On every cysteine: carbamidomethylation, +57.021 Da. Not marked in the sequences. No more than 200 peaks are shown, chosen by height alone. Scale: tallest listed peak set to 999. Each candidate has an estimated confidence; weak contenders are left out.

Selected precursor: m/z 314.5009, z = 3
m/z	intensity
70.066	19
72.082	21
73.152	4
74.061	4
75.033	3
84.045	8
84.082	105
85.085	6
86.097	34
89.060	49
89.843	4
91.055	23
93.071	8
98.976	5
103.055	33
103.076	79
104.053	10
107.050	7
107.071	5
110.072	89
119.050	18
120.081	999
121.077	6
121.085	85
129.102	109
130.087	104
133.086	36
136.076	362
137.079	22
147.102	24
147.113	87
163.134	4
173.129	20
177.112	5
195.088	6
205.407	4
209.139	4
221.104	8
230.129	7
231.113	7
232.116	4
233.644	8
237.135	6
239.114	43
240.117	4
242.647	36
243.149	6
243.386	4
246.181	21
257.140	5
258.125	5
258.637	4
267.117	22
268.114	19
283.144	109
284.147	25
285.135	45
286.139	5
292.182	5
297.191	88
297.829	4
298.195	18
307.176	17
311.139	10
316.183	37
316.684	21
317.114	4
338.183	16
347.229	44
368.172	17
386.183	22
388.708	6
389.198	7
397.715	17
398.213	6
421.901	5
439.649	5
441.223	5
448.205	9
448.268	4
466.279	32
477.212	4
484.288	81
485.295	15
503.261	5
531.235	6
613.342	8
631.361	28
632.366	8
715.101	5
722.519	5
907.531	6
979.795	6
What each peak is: 147.113 y(1)+, 74.061 y(1)++, 246.181 y(2)+, 347.229 y(3)+, 484.288 y(4)+, 242.647 y(4)++, 631.361 y(5)+, 316.183 y(5)++, 397.715 y(6)++, 311.139 b(2)+, 129.102 y(1)-H2O+, 130.087 y(1)-NH3+, 466.279 y(4)-H2O+, 233.644 y(4)-H2O++, 613.342 y(5)-H2O+, 307.176 y(5)-H2O++, 388.708 y(6)-H2O++, 389.198 y(6)-NH3++, 283.144 a(2)+, 221.104 int. HT-H2O, 239.114 int. HT, 257.140 int. FH-CO, 285.135 int. FH, 338.183 int. HTV, 368.172 int. FHT-H2O, 386.183 int. FHT, 72.082 immonium V, 84.082 immonium K-NH3, 110.072 immonium H, 120.081 immonium F, 136.076 immonium Y, 85.085 immonium K-NH3 isotope, 121.085 immonium F isotope, 137.079 immonium Y isotope, 240.117 int. HT isotope, 243.149 y(4)++ isotope, 284.147 a(2)+ isotope, 286.139 int. FH isotope, 316.684 y(5)++ isotope, 398.213 y(6)++ isotope, 485.295 y(4)+ isotope, 632.366 y(5)+ isotope
Sequences that fit:
* FYFHTVK	high
Modified residues: none; Theoretical neutral mass: 940.4807 Da; Explained intensity: 80%; Bond coverage: 6 of 6; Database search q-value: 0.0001; Source protein: Type IV secretion system protein CagE (cagE, Q48252); Protein's organism: Helicobacter pylori; Observed mass: 940.481 Da; Order not shown by the fragments: none

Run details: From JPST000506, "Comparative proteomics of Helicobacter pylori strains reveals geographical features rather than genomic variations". Conditions of this sample: organism: Helicobacter pylori. Peptides were produced with trypsin as the protease.